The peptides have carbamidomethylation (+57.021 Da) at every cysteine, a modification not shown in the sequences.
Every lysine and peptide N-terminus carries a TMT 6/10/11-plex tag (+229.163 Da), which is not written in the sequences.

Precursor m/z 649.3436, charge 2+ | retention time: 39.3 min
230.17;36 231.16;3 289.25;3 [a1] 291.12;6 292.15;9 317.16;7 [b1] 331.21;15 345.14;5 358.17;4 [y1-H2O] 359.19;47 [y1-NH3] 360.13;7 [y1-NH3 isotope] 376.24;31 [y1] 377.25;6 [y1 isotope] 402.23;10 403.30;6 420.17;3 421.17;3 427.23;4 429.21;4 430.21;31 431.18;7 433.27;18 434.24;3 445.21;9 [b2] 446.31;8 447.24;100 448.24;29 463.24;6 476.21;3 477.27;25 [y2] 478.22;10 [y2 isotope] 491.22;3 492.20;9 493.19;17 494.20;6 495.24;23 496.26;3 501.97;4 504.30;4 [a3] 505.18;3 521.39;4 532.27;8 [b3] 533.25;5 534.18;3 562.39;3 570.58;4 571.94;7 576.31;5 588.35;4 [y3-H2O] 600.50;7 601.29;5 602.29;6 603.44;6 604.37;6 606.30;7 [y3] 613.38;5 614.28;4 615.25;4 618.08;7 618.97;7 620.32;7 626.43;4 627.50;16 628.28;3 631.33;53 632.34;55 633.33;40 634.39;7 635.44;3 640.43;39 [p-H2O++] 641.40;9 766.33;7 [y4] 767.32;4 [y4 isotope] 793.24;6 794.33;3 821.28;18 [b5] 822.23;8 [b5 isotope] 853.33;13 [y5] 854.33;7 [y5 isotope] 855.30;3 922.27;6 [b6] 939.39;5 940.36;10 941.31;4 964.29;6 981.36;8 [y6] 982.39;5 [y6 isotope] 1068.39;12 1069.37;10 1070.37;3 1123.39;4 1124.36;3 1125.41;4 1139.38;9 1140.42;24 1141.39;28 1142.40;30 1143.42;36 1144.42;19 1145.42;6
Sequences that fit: {"SQSCETK": "near certain, 98%"}
Modified residues: only the fixed ones
Precursor mass error: -1.8 ppm
Bond coverage: 6 of 6
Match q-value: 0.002
Source protein: Pro-interleukin-16 (IL16, Q14005)
Protein positions: 972-978
Taxon: Homo sapiens
Neutral mass: 1296.673 Da
Stretches of unproven order: none

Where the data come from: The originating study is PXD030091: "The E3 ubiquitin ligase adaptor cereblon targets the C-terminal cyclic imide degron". Species in the dataset: Homo sapiens and Bos taurus. S-trap cleanup and on-trap trypsin digestion (47 °C, 1 h); TMT isobaric labelling quenched with Tris; high-pH reversed-phase fractionation quenched with formic acid; LC-MS/MS on Orbitrap Fusion Lumos. Sample conditions: strain: MM.1S; material: cells. The proteins were cleaved with trypsin. Setup: Orbitrap Fusion Lumos, CID. Fragment m/z values are accurate only to about 0.5.